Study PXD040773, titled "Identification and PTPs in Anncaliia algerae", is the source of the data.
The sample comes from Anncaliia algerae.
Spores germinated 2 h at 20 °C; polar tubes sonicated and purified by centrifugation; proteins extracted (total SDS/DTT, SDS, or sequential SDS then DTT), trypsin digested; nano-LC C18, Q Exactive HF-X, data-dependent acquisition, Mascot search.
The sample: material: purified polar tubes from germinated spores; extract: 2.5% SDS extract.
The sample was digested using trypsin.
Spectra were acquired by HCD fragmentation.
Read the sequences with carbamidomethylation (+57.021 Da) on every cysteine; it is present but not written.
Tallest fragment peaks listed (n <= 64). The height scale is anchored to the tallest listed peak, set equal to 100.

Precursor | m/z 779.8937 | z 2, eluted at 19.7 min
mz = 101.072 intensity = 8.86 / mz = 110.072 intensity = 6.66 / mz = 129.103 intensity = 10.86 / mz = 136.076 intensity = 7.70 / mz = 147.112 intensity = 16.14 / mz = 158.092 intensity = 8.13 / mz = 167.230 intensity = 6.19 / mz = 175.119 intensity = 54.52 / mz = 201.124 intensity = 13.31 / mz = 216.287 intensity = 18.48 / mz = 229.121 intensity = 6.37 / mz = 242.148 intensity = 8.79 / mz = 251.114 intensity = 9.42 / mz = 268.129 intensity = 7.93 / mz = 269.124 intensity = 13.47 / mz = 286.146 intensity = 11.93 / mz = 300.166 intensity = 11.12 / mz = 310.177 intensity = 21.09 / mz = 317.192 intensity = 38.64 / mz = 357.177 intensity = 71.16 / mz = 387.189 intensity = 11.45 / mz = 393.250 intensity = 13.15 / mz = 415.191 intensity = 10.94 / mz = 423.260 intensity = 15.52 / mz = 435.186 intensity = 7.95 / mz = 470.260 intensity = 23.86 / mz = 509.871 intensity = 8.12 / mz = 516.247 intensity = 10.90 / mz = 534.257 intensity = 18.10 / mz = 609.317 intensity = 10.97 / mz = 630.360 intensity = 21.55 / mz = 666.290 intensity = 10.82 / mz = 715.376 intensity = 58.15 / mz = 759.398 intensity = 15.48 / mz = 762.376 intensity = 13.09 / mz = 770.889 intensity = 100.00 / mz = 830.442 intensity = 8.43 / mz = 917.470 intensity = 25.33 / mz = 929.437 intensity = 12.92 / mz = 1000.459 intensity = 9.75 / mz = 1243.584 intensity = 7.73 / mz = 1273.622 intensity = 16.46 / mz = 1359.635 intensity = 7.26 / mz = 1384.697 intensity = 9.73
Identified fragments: 770.889 (parent-H2O^2), 357.177 (internal-ENL), 715.376 (y13^2), 175.119 (y1), 317.192 (y3), 917.470 (y9), 630.360 (y6), 1273.622 (y12), 759.398 (y7), 269.124 (b2-NH3), 201.124 (internal-LS), 929.437 (b8), 286.146 (b2), 300.166 (y3-NH3), 415.191 (b3), 1000.459 (b9), 1384.697 (b13), 830.442 (y8), 158.092 (y1-NH3)
Proposed peptide: ERENLSAEALEAAR - 99%
Mods: none
Formula: C63H107N21O25
Theoretical neutral mass: 1557.7747 Da
Precursor mass error: -1.2 ppm
Intensity explained: 64%
Backbone bonds with an ion: 10 of 13
Source protein: Ribosomal protein L10.e (H312_01170, A0A059F2J4)
Residues: 56-69
Organism: Anncaliia algerae
Residues the ladder does not order: N4-L5, L10-E11